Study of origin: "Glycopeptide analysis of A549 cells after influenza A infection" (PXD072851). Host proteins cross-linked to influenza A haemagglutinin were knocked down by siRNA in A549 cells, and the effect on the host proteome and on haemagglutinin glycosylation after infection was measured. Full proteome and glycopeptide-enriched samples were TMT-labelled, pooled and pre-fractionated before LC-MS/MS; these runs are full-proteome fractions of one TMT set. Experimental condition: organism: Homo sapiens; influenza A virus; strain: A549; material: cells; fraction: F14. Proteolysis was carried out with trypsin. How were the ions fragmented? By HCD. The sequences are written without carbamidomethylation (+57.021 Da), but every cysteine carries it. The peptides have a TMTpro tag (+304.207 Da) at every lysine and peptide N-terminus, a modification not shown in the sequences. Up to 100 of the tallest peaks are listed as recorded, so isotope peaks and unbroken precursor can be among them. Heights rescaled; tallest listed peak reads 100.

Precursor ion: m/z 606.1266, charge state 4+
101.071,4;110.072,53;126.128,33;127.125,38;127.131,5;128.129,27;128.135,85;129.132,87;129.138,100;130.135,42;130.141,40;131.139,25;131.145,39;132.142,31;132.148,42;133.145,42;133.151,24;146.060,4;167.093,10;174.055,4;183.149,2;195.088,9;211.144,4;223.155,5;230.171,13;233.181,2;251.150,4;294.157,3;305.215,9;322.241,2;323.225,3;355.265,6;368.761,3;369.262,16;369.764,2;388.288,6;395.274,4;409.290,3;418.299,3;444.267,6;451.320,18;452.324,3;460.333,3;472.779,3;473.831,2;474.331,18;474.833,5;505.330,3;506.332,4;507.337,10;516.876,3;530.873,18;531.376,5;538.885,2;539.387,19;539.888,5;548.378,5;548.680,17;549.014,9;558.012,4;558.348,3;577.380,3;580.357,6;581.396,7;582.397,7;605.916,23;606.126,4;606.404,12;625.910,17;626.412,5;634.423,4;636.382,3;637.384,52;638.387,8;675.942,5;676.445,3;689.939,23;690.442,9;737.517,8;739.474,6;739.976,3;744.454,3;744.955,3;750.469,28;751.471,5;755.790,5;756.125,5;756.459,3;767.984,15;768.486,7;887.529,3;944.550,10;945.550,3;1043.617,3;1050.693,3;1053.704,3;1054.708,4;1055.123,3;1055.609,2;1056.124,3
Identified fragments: 101.071 [imm. Q] | 110.072 [imm. H] | 126.128 [reporter] | 127.125 [reporter] | 127.131 [reporter] | 128.129 [reporter] | 128.135 [reporter] | 129.132 [reporter] | 129.138 [reporter] | 130.135 [reporter] | 130.141 [reporter] | 131.139 [reporter] | 131.145 [reporter] | 132.142 [reporter] | 132.148 [reporter] | 133.145 [reporter] | 133.151 [reporter] | 167.093 [internal-GH-CO] | 183.149 [internal-PL-CO] | 195.088 [internal-GH] | 211.144 [internal-PL] | 223.155 [internal-HL-CO] | 251.150 [internal-HL] | 294.157 [internal-VGH] | 305.215 [intact tag] | 369.262 [b1++] | 369.764 [b1++ 13C] | 444.267 [y5++] | 451.320 [y1] | 452.324 [y1 13C] | 472.779 [y6++] | 474.331 [b3++] | 474.833 [b3++ 13C] | 530.873 [b4++] | 531.376 [b4++ 13C] | 558.012 [b9+++] | 558.348 [b9+++ 13C] | 580.357 [y2] | 606.126 [prec++++] | 625.910 [b5++] | 626.412 [b5++ 13C] | 637.384 [y3] | 638.387 [y3 13C] | 689.939 [b6++] | 690.442 [b6++ 13C] | 737.517 [b1] | 739.474 [b7++] | 739.976 [b7++ 13C] | 750.469 [y4] | 751.471 [y4 13C] | 767.984 [b8++] | 768.486 [b8++ 13C] | 887.529 [y5] | 944.550 [y6] | 945.550 [y6 13C] | 1043.617 [y7]
Rank 1: KPLLW[+3.9949]QVGHLGEK
Match confidence: 90%
Other candidates: none
Mods: oxidation to kynurenine on W5 | Formula: C94[13C]21H188N22[15N]6O27 | Bond coverage: 11 of 12 | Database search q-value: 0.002 | Protein: Fatty acid 2-hydroxylase (FA2H, Q7L5A8) | Protein positions: 128-140 | Measured neutral mass: 2420.477 Da | Residues the ladder does not order: P2-L3